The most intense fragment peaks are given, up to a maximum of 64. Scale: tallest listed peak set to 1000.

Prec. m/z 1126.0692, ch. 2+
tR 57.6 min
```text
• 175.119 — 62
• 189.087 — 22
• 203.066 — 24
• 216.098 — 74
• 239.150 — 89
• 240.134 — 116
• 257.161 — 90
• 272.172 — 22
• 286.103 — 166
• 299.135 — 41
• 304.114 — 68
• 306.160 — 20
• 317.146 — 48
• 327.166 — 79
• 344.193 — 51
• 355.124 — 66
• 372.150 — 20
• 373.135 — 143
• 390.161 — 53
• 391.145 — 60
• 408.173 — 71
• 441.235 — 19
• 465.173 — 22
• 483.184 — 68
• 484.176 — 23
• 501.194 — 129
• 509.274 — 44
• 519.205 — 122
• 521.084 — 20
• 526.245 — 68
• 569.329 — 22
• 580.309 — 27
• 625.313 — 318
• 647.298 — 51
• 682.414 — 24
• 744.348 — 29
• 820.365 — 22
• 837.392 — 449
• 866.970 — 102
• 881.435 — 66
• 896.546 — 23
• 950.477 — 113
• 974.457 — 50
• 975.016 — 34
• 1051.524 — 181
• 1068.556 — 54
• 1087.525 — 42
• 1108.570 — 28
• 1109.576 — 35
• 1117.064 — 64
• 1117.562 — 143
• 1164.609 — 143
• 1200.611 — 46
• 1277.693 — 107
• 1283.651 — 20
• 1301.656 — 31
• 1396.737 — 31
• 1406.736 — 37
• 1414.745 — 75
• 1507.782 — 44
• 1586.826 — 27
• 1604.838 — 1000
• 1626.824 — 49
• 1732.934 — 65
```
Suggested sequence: DSTSQKPTELLTLPDVGYMR (confident)
Modified residues: none | Elemental formula: C97H159N25O34S | Monoisotopic mass: 2250.1202 Da | Precursor error: +1.6 ppm | Explained intensity: 82% | Cleavages seen: 17 of 19 | Organism: Photorhabdus laumondii | Precursor neutral mass: 2250.124 Da
Labelled peaks: 1604.838 [y14+]; 837.392 [y7+]; 625.313 [y5+]; 1051.524 [y9+]; 286.103 [b3-H2O+]; 1164.609 [y10+]; 1117.562 [p-NH3++]; 373.135 [b4-H2O+]; 501.194 [b5-H2O+]; 519.205 [b5+]; 950.477 [y8+]; 1277.693 [y11+]; 866.970 [y15++]; 257.161 [int QK]; 1414.745 [b13+]; 216.098 [int SQ]; 526.245 [y4+]; 304.114 [b3+]; 1732.934 [y15+]; 1117.064 [p-H2O++]; 175.119 [y1+]; 391.145 [b4+]; 1068.556 [y19++]; 647.298 [b6+]; 344.193 [int SQK]; 1626.824 [b15+]; 317.146 [int TSQ]; 1200.611 [b11+]; 1507.782 [y13+]; 1087.525 [b10+]; 299.135 [int TSQ-H2O]; 1406.736 [y12+]; 1396.737 [b13-H2O+]; 1301.656 [b12+]; 744.348 [b7+]; 1586.826 [y14-H2O+]; 203.066 [b2+]; 189.087 [int ST]; 820.365 [y7-NH3+]; 306.160 [y2+]; 1283.651 [b12-H2O+]; 441.235 [int PTEL]

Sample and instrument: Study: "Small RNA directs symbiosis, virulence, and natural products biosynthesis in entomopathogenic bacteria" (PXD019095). The sample originates from Photorhabdus laumondii. Protein digestion was performed with trypsin. Note that the instrument was Q Exactive.